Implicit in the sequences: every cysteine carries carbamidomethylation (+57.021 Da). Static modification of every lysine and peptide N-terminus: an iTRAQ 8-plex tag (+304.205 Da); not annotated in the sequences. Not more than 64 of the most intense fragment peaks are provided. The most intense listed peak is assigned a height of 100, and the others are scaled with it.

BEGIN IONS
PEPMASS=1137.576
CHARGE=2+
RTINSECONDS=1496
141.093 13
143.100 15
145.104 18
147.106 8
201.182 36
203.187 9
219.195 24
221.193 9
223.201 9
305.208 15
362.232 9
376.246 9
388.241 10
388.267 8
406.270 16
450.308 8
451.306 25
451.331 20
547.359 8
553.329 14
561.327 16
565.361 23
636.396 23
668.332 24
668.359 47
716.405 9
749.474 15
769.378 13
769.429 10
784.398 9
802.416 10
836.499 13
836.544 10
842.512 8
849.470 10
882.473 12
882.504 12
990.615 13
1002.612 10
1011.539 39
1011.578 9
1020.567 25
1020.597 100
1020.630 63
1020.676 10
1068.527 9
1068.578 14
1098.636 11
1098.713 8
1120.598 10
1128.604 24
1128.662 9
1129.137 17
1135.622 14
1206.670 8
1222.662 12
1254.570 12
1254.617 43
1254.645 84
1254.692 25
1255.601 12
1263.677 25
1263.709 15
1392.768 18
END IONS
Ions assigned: 553.329 b2 | 565.361 y2 | 636.396 y3 | 668.359 b3 | 749.474 y4 | 836.499 y5 | 882.473 b5 | 1011.539 b6 | 1020.597 y7 | 1128.604 precursor-18^2+ | 1135.622 y8 | 1206.670 y9 | 1254.617 b9 | 1263.677 y10
Matches:
1. TFDTLEGADPSSLANK - firm
PTMs: only the fixed ones | Formula: C85[13C]14H160N24[15N]2O34 | Theoretical neutral mass: 2273.2001 Da | Matched intensity: 34% | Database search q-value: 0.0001 | Measured neutral mass: 2273.137 Da | Residues the ladder does not order: T1-F2, T4-L5, P10-S11, N15-K16

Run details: The material is from Arachis hypogaea. The sample: run type: fraction series; material: shell; extract: high-pH reversed-phase peptide fraction; itraq channels: mixed treatment conditions. Digestion: trypsin. Data acquired on TripleTOF 5600.